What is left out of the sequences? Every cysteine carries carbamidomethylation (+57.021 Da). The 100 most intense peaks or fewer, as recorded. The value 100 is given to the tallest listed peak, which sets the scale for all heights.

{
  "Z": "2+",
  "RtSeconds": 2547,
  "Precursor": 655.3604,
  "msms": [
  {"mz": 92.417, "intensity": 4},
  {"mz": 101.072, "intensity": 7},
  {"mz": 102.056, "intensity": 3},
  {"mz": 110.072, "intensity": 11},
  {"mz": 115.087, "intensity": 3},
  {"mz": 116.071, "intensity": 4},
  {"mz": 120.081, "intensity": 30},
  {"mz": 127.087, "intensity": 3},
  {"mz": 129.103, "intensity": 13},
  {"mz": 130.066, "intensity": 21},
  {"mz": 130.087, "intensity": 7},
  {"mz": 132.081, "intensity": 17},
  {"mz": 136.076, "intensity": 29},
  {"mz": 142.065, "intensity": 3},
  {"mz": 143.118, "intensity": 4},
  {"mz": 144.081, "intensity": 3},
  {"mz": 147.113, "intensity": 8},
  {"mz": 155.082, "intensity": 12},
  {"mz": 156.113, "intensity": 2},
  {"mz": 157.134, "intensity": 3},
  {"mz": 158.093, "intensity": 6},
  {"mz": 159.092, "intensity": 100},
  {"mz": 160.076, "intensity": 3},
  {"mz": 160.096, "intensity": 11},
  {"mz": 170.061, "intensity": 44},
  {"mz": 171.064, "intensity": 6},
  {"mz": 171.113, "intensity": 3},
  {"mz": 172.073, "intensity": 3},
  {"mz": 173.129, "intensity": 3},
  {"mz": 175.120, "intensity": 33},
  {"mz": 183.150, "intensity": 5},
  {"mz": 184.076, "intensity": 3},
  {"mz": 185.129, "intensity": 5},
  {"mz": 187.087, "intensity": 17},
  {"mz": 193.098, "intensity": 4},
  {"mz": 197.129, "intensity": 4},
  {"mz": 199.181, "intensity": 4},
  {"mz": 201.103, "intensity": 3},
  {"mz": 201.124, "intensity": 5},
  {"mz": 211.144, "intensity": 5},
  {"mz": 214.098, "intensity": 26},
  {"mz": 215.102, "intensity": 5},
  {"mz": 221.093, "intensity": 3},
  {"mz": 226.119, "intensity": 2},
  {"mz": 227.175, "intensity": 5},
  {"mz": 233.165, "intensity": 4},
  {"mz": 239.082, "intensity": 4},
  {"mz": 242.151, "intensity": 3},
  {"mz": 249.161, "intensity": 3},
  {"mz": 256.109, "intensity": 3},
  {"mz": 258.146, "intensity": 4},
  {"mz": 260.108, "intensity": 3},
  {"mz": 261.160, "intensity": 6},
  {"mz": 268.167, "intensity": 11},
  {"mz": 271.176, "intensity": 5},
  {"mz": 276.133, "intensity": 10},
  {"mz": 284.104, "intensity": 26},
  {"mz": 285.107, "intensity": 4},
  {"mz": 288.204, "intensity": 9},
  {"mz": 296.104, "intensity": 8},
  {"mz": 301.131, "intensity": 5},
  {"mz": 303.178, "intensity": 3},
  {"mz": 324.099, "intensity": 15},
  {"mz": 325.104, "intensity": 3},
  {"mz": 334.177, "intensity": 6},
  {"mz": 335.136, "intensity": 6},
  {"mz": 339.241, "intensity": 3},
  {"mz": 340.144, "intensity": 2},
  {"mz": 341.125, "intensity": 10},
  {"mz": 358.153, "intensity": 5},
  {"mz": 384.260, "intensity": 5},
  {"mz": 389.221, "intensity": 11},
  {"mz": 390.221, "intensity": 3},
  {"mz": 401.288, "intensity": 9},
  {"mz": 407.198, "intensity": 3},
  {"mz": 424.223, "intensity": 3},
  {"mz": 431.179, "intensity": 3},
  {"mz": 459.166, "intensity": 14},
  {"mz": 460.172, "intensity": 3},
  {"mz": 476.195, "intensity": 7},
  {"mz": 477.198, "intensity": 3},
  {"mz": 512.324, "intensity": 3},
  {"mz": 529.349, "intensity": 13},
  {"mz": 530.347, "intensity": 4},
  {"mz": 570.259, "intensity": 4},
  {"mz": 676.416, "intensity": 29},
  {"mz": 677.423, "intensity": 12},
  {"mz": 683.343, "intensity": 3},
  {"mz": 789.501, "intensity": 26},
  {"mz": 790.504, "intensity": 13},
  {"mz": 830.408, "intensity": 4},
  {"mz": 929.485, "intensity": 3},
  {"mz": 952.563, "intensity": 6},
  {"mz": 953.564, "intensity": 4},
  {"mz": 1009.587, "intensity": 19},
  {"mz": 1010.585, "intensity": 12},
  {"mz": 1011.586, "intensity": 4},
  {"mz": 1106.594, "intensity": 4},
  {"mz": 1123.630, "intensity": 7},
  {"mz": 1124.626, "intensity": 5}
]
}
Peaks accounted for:
ion	m/z
y1	175.12
y2	288.20
y3	401.29
y4	529.35
y5	676.42
y6	789.50
y7	952.56
y8	1009.59
y9	1123.63
b2	301.13
b3	358.15
y1-NH3	158.09
y2-NH3	271.18
y3-NH3	384.26
y4-NH3	512.32
y9-NH3	1106.59
b2-NH3	284.10
b3-H2O	340.14
b3-NH3	341.13
internal-NG	172.07
internal-GY-CO	193.10
internal-LL-CO	199.18
internal-GY	221.09
internal-LL	227.18
internal-LF-CO	233.17
internal-QL	242.15
internal-LF	261.16
internal-FQ	276.13
internal-GYL	334.18
internal-NGY	335.14
internal-LFQ	389.22
internal-YLF	424.22
Imm-Q	101.07
Imm-F	120.08
Imm-Y	136.08
Imm-W	159.09
Imm-W 13C	160.10
b2-NH3 13C	285.11
internal-LFQ 13C	390.22
y4 13C	530.35
y5 13C	677.42
y6 13C	790.50
y7 13C	953.56
y8 13C	1010.59
y8 13C2	1011.59
y9 13C	1124.63
Candidates, best first:
1. WNGYLFQLLR - 99%
Molecular formula: C64H92N16O14
Intensity explained: 59%
Bonds covered: 9 of 9
Species: Cavia porcellus
Residues the ladder does not order: none
Further peaks fit a co-eluting peptide: LPGLVFLYMEK, charge 2, m/z 655.37; its peaks: y1 147.11, b2 211.14, b3 268.17, y3 407.20, y4 570.26, y5 683.34, y7 929.49

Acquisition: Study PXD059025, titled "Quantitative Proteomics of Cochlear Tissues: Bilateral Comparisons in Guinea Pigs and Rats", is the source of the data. Species listed for the study: Rattus norvegicus and Cavia porcellus. The protease here was trypsin. Setup: Q Exactive, HCD.